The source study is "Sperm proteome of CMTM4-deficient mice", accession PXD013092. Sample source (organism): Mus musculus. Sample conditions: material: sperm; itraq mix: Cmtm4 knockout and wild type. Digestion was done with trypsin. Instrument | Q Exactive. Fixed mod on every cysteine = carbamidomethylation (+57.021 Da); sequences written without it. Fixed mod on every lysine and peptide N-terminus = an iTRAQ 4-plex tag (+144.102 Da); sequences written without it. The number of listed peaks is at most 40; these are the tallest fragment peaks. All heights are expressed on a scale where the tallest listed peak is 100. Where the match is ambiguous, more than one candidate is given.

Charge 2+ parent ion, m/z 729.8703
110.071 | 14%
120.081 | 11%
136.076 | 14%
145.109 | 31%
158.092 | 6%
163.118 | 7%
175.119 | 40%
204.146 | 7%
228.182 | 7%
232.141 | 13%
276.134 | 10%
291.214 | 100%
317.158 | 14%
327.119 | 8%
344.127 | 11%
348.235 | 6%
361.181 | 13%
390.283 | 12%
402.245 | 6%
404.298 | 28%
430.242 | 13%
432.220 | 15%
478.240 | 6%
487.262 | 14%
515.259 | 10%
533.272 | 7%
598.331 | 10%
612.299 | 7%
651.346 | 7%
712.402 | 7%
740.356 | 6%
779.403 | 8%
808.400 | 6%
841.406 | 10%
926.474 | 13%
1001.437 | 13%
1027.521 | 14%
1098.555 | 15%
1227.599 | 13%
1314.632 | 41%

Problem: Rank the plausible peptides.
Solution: SEATFQFTVER
Assignment confidence: 0.99
Lower-ranked matches: none

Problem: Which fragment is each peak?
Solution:
175.119: y1 +R
651.346: y5
779.403: y6 +Q
926.474: y7 +F
1027.521: y8 +T
1098.555: y9 +A
1227.599: y10 +E
232.141: b1 +S
361.181: b2 +E
432.220: b3 +A
533.272: b4 +T
808.400: b6 +FQ
158.092: y1-NH3
515.259: b4-H2O
204.146: a1
120.081: immonium F
145.109: whole tag

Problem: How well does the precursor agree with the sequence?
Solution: The theoretical value, m/z 729.8709, yields a relative error of -0.8 ppm.